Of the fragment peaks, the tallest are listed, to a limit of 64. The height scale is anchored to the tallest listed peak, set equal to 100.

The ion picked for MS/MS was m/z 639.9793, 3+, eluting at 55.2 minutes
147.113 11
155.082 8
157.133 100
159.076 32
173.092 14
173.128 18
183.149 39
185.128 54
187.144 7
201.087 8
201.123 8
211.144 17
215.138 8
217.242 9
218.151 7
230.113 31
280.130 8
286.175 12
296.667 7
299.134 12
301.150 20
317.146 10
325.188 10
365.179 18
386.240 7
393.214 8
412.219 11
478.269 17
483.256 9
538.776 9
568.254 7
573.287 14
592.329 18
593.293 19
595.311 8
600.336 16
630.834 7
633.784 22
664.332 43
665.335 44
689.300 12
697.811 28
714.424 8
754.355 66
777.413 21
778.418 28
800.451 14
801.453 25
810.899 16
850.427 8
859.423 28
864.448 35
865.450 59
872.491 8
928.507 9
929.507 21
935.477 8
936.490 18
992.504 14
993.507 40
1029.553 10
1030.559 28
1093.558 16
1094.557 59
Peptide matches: {"EAPILQMEQNGDFGRGR": "90%"}
PTMs: none
Chemical formula: C80H128N26O27S
Monoisotopic mass: 1916.9163 Da
Error: -0.1 ppm
Explained intensity: 20%
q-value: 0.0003
Protein: La-related protein 4 (Larp4, Q8BWW4)
Position in protein: 424-440
Fragment assignments: y_5 592.33, y_5++ 296.67, y_11++ 633.78, y_12++ +Q 697.81, y_13++ +L 754.36, y_14++ +I 810.90, y_15++ +P 859.42, y_15+++ 573.29, b_2 +EA 201.09, y_12-NH3++ 689.30, y_15-H2O++ 850.43, b_3-H2O 280.13, b_4-H2O 393.21, a_2 173.09
Looks chimeric with: AITGASLADIM(ox)AK, 2+, precursor 639.34. Ions: y_1 147.11, b_2 185.13, y_2 218.15, b_3 286.18, y_4 478.27, y_5 593.29, y_6 664.33, y_7 777.41, y_8 864.45, y_9 935.48, y_10 992.50, y_11 1093.56

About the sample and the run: The sample comes from Mus musculus. Sample conditions: strain: NRAS-mutated mouse melanoma cells; material: cultured melanoma cells; medium: HAM F-12 with 10% fetal bovine serum; extract: anti-ARAF immunoprecipitation, on-bead tryptic digest. Enzymatic digestion was performed using trypsin. The mass spectrometer used was Q Exactive HF-X, with HCD as the fragmentation method.